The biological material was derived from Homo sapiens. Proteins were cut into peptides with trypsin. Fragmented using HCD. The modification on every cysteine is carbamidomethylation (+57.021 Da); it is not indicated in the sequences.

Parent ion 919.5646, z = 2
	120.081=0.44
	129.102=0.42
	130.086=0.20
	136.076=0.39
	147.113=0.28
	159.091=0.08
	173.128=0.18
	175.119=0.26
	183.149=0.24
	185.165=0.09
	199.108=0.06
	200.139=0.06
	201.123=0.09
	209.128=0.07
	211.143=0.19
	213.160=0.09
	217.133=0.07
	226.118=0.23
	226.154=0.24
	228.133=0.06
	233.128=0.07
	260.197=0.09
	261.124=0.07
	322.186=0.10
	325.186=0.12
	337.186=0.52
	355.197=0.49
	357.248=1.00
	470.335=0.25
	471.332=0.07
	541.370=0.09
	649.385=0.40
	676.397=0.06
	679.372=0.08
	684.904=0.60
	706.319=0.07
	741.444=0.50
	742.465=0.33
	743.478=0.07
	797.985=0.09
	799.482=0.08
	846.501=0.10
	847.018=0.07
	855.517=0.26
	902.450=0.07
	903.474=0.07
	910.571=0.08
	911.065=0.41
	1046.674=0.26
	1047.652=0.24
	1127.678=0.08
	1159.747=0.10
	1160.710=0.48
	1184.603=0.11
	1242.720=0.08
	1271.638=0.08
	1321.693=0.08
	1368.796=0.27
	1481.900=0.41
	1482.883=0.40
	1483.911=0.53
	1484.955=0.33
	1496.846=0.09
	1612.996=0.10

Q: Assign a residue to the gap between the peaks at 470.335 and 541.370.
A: A gap of 71.035 fits alanine (A), residue mass 71.037.

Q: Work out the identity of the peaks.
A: [(129.102, "y(1)-H2O"), (130.086, "y(1)-NH3"), (147.113, "y(1)"), (183.149, "internal LP-CO"), (185.165, "internal VL-CO"), (200.139, "internal QV-CO"), (209.128, "b(2)-NH3"), (211.143, "internal LP"), (213.160, "internal VL"), (226.118, "internal PQ"), (226.154, "b(2)"), (228.133, "internal QV"), (260.197, "y(2)"), (322.186, "internal LHA"), (325.186, "internal PQV"), (337.186, "b(3)-H2O"), (355.197, "b(3)"), (357.248, "y(3)"), (470.335, "y(4)"), (541.370, "y(5)"), (649.385, "b(12) 2+"), (676.397, "b(13)-NH3 2+"), (679.372, "b(6)"), (684.904, "b(13) 2+"), (741.444, "b(14) 2+"), (742.465, "y(14) 2+"), (797.985, "y(15)-H2O 2+"), (846.501, "b(16) 2+"), (847.018, "y(16)-NH3 2+"), (855.517, "y(16) 2+"), (910.571, "prec-H2O 2+"), (911.065, "prec-NH3 2+"), (1046.674, "y(10)"), (1159.747, "y(11)"), (1160.710, "b(11)"), (1368.796, "b(13)"), (1481.900, "b(14)"), (1483.911, "y(14)"), (1612.996, "y(15)")]

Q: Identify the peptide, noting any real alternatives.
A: KPEPQVLAALLHALPLK
How sure: 0.99